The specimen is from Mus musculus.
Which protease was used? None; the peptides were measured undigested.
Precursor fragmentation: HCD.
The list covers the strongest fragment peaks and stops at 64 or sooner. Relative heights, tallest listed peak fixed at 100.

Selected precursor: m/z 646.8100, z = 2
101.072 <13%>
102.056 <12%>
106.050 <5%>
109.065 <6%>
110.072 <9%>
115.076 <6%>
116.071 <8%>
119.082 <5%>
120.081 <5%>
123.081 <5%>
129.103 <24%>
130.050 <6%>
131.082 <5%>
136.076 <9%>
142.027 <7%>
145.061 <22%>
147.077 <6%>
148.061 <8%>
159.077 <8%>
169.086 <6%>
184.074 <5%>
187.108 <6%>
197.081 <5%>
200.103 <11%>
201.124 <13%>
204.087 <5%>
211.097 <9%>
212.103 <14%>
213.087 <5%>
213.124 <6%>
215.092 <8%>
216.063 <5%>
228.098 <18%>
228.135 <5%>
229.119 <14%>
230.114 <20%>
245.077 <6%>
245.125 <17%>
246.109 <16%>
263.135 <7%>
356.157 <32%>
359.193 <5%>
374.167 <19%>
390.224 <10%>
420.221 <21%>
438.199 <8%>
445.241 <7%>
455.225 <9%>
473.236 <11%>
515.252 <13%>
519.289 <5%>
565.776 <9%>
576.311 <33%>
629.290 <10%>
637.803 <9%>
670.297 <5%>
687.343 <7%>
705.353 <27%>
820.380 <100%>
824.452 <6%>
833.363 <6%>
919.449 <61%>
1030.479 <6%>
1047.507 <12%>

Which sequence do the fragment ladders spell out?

At charge 2+, a precursor m/z of 646.8100 gives a neutral mass of 1291.605 Da.

The y-ion series, read from the C-terminus, with a start of 19.018 (water plus a proton):
y1 106.050: +87.032 = S
y ion 420.221: +314.171 = tentatively K + W, order unknown
y ion 519.289: +99.068 = V
y ion 576.311: +57.022 = G
y ion 705.353: +129.042 = E
y ion 820.380: +115.027 = D
y ion 919.449: +99.069 = V
y ion 1047.507: +128.058 = Q
The gap from the last y ion to the whole peptide (MH+) is 245.11, which corresponds to unidentified residues

The b ions, taken from the N-terminus, build up from a proton (1.007):
b2 145.061: +144.054 = tentatively G + S, order unknown
b3 246.109: +101.048 = T
b4 374.167: +128.058 = Q
b5 473.236: +99.069 = V

Putting the steps together: (144.054 Da)TQVDEGV(314.171 Da)S. This is not a full sequence.

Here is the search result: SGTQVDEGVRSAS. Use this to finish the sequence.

144.054 Da is SG, whose residues add up to 144.053.
314.171 Da is RSA, whose residues add up to 314.170.
Peptide mass: 1291.600 Da (calculated).

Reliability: 0.99
Labelled peaks: 101.072 imm Q, 102.056 imm E, 106.050 y1, 145.061 b2, 159.077 y2-H2O, 212.103 int. TQ-H2O, 228.098 b3-H2O, 228.135 int. QV, 230.114 int. TQ, 245.077 int. DE, 246.109 b3, 356.157 b4-H2O, 374.167 b4, 420.221 y4, 445.241 a5, 455.225 b5-H2O, 473.236 b5, 515.252 b10^2+, 519.289 y5, 565.776 y11-H2O^2+, 576.311 y6, 637.803 prec-H2O^2+, 687.343 y7-H2O, 705.353 y7, 820.380 y8, 919.449 y9, 1030.479 y10-NH3, 1047.507 y10